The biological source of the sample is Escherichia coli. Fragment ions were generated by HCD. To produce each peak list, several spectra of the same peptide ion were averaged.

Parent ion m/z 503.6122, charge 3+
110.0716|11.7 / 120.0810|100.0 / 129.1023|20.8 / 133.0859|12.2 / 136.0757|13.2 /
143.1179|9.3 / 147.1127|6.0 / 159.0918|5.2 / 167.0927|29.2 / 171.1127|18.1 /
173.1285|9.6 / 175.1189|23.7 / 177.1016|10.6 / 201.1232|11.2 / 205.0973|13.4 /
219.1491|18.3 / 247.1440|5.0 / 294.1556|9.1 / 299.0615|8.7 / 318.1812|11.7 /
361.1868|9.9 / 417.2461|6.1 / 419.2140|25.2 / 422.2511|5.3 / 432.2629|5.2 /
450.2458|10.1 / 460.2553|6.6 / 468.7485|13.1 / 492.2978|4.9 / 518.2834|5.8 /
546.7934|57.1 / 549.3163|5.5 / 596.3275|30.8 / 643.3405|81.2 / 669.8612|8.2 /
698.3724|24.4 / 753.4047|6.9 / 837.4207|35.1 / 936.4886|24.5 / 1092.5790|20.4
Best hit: IGFVGVVH[Carbamidomethyl]PELER
Estimated confidence: near certain
Monoisotopic mass: 1507.8147 Da; Backbone bonds with an ion: 10 of 12; Protein match: Phenylalanine--tRNA ligase beta subunit (pheT, P07395); Residues: 659-671; Order not shown by the fragments: P9-E10, L11-E12
Fragment annotation: Imm-H = 110.0716, Imm-F = 120.0810, a2 = 143.1179, b2 = 171.1127, y1 = 175.1189, internal GF-CO = 177.1016, internal GF = 205.0973, internal FV-CO = 219.1491, internal FV = 247.1440, internal VH[Carbamidomethyl] = 294.1556, b3 = 318.1812, internal GFVG = 361.1868, b4 = 417.2461, y6++ = 419.2140, internal GVVH[Carbamidomethyl] = 450.2458, y7++ = 468.7485, y8++ = 518.2834, b10++ = 546.7934, y10++ = 596.3275, y5 = 643.3405, y11++ = 669.8612, y12++ = 698.3724, y6 = 837.4207, y7 = 936.4886, b10 = 1092.5790